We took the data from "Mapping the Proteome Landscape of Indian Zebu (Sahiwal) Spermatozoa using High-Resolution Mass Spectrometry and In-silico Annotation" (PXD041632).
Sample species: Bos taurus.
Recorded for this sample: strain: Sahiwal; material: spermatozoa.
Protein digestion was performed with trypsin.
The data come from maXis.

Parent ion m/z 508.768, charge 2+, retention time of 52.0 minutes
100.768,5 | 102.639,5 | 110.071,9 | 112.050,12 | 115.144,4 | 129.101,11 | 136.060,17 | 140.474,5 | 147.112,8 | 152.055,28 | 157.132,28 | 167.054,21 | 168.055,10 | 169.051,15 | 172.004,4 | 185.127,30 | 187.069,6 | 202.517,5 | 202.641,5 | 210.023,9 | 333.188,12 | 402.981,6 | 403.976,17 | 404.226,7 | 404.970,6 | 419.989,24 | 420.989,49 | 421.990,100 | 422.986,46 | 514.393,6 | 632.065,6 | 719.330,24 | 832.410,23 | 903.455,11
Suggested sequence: LALGEEAWK
Probability: 99%
Alternative assignments: nothing close
PTMs: none | Chemical formula: C47H73N11O14 | Explained intensity: 27% | Protein match: Ciliary microtubule inner protein 2A (CIMIP2A, G3X6E2) | Residues: 157-165 | Taxon: Bos taurus | Stretches of unproven order: G4-E6
Assignments:
- 129.101: y1-H2O
- 147.112: y1
- 157.132: a2
- 185.127: b2
- 333.188: y2
- 404.226: y3
- 719.330: y6
- 832.410: y7
- 903.455: y8